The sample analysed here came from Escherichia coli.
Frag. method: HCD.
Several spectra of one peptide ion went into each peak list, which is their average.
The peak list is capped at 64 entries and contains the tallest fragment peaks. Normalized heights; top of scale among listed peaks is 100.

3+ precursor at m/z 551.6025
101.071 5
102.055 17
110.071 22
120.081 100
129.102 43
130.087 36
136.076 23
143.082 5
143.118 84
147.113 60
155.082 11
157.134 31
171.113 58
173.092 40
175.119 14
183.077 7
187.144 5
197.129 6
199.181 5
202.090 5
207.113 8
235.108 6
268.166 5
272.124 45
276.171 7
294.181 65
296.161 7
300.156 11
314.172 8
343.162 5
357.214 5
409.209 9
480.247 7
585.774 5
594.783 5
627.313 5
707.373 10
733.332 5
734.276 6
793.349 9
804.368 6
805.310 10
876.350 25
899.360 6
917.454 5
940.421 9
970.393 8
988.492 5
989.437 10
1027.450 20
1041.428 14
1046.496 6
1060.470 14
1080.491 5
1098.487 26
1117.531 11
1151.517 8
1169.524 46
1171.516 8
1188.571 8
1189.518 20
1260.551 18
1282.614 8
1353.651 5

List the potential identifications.
VAEAIAASFGSFADFK, carrying a sodium ion in place of a proton (+21.982 Da) at an undetermined site 0.99

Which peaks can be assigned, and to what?
m/z 120.081: Imm-F
m/z 143.118: a2
m/z 294.181: y2
m/z 147.113: y1
m/z 171.113: b2
m/z 1169.524: y11
m/z 272.124: internal AEA
m/z 129.102: y1-H2O
m/z 130.087: y1-NH3
m/z 1098.487: y10
m/z 1027.450: y9
m/z 102.055: Imm-E
m/z 300.156: b3
m/z 793.349: y7
m/z 940.421: y8
m/z 1282.614: y12
m/z 207.113: internal SF-CO
m/z 314.172: internal EAI
m/z 1151.517: y11-H2O
m/z 276.171: y2-H2O
m/z 296.161: internal EAI-H2O
m/z 235.108: internal SF
m/z 1353.651: y13
m/z 733.332: y14-NH3++
m/z 143.082: internal AA

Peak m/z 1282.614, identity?
The peak at m/z 1282.614 is the ion y12, which here means the last 12 residues (IAASFGSFADFK), charge 1+.

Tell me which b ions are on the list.
b2 and b3.